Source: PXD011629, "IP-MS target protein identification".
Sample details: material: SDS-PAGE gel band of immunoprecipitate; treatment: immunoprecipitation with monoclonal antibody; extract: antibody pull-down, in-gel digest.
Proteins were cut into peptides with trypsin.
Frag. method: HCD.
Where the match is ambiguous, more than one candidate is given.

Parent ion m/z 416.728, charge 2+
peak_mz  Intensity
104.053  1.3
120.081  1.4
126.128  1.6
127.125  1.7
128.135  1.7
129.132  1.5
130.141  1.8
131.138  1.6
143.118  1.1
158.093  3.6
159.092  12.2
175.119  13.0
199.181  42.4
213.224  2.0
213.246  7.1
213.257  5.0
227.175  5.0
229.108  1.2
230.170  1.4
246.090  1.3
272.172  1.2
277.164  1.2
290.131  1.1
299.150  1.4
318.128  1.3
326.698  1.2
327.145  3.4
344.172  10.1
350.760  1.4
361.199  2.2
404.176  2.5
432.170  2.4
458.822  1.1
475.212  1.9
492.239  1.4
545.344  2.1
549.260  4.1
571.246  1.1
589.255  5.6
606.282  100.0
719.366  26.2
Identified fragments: y1 +R = 175.12, y2 +W = 361.20, y3 +M = 492.24, y4 +G = 549.26, y5 +G = 606.28, y6 +I = 719.37, b2 +II = 227.18, y1-NH3 = 158.09, y2-NH3 = 344.17, y3-NH3 = 475.21, y5-NH3 = 589.26, a2 = 199.18, internal-GGM = 246.09, internal-MW-CO = 290.13, internal-MW = 318.13, internal-GGMW = 432.17, Imm-M = 104.05, Imm-W = 159.09
ID: IIGGMWR (confidence 99%)
Modified residues: none; Intensity explained: 84%; Backbone bonds with an ion: 6 of 6; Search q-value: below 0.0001; Stretches of unproven order: none